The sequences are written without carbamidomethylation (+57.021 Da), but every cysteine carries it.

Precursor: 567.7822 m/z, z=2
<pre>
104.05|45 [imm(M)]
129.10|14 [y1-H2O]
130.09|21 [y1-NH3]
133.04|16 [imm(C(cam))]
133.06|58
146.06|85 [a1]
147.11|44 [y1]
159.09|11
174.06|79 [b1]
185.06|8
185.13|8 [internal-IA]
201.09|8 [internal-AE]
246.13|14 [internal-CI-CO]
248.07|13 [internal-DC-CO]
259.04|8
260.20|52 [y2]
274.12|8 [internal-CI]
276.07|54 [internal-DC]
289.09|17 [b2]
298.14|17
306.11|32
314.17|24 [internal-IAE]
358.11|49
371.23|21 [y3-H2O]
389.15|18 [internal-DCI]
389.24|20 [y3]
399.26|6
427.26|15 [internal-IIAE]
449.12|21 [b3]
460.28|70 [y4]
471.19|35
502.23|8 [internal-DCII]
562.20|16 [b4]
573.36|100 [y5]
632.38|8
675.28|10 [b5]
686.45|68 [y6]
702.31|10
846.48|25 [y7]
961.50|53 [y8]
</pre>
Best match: (+42.01)-MDCIIAEIK - 0.99
Modifications: acetylation on the N-terminus
Theoretical neutral mass: 1133.5461 Da
Error: +3.3 ppm
Share of listed intensity explained: 80%
Residues whose order the peaks leave open: none

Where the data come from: The origin of the sample is Homo sapiens. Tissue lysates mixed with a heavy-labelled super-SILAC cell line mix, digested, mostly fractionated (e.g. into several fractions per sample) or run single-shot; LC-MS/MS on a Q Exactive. Dissociation method: HCD.